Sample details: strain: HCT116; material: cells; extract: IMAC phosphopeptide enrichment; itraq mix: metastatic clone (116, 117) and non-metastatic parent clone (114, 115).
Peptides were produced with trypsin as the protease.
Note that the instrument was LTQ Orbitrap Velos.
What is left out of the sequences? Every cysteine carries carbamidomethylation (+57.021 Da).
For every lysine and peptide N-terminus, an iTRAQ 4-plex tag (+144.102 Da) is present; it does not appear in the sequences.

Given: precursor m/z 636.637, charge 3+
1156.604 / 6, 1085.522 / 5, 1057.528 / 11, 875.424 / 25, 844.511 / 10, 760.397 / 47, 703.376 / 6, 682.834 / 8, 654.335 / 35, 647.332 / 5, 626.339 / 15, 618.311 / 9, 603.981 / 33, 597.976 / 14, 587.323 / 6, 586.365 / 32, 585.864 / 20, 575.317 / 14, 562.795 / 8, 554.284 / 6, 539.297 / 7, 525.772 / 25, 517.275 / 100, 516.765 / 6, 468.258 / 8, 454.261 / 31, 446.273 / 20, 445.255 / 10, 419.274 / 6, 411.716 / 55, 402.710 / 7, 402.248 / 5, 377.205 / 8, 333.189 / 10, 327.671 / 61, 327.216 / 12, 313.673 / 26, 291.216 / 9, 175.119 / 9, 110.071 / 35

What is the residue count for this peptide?
The peptide has 16 residues.

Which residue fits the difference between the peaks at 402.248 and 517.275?
The interval measures 115.027 and matches aspartate (D), residue mass 115.027.

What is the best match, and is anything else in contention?
GLSDHVS[+79.9663]LDGQELGTR
Assignment confidence: almost certain, 99%

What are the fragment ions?
imm. H: 110.071
y1: 175.119
b5^2: 327.671
y3: 333.189
b6^2: 377.205
b3: 402.248
b7-H3PO4^2: 411.716
y4: 446.273
b8-H3PO4^2: 468.258
b4: 517.275
b9-H3PO4^2: 525.772
b10-H3PO4^2: 554.284
y5: 575.317
p-H3PO4^3: 603.981
b11-H3PO4^2: 618.311
a5: 626.339
y12-H3PO4^2: 647.332
b5: 654.335
b12-H3PO4^2: 682.834
y6: 703.376
y7: 760.397
y8: 875.424
y10-H3PO4: 1057.528
y11-H3PO4: 1156.604